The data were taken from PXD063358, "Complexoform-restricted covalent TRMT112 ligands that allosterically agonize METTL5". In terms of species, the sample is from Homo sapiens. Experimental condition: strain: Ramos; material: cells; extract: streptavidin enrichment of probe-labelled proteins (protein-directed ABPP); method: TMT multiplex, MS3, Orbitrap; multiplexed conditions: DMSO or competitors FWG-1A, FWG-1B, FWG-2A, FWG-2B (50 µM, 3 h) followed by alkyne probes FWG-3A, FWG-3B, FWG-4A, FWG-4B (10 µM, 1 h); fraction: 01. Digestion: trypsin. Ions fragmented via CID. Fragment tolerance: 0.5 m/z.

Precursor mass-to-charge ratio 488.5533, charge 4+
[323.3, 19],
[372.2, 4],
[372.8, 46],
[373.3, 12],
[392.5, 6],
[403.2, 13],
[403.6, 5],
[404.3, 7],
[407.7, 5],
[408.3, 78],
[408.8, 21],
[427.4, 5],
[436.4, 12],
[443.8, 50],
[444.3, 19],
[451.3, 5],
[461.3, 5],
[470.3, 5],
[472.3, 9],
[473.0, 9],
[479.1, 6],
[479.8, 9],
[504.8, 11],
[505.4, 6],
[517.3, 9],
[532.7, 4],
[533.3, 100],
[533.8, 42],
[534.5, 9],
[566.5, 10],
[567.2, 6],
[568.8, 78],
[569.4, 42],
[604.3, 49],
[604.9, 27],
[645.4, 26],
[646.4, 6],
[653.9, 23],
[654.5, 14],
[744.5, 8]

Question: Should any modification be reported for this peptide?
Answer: Yes, it is modified: a TMTpro tag on the N-terminus and a TMTpro tag on K12.

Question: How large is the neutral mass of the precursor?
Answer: That works out to 1950.184 Da: (m/z − 1.00728) × 4.

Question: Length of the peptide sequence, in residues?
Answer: The peptide has 13 residues.

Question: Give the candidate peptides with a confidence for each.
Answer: (+304.21)-VIQVAAGSSNLK(+304.21)R, near certain, 99%

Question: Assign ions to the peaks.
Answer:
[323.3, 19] [?],
[372.2, 4] [?],
[372.8, 46] [?],
[373.3, 12] [?],
[392.5, 6] [?],
[403.2, 13] [?],
[403.6, 5] [?],
[404.3, 7] [?],
[407.7, 5] [?],
[408.3, 78] [?],
[408.8, 21] [?],
[427.4, 5] [?],
[436.4, 12] [?],
[443.8, 50] [b6 2+],
[444.3, 19] [?],
[451.3, 5] [?],
[461.3, 5] [y5 2+],
[470.3, 5] [?],
[472.3, 9] [b7 2+],
[473.0, 9] [?],
[479.1, 6] [?],
[479.8, 9] [?],
[504.8, 11] [y6 2+],
[505.4, 6] [?],
[517.3, 9] [b2],
[532.7, 4] [?],
[533.3, 100] [y7 2+],
[533.8, 42] [?],
[534.5, 9] [?],
[566.5, 10] [?],
[567.2, 6] [?],
[568.8, 78] [y8 2+],
[569.4, 42] [?],
[604.3, 49] [y9 2+],
[604.9, 27] [?],
[645.4, 26] [b3],
[646.4, 6] [b3 isotope],
[653.9, 23] [y10 2+],
[654.5, 14] [?],
[744.5, 8] [b4]

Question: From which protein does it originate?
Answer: Aldehyde dehydrogenase, mitochondrial (ALDH2, P05091), residues 269 to 281.

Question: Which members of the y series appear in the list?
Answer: y5, y6, y7, y8, y9 and y10.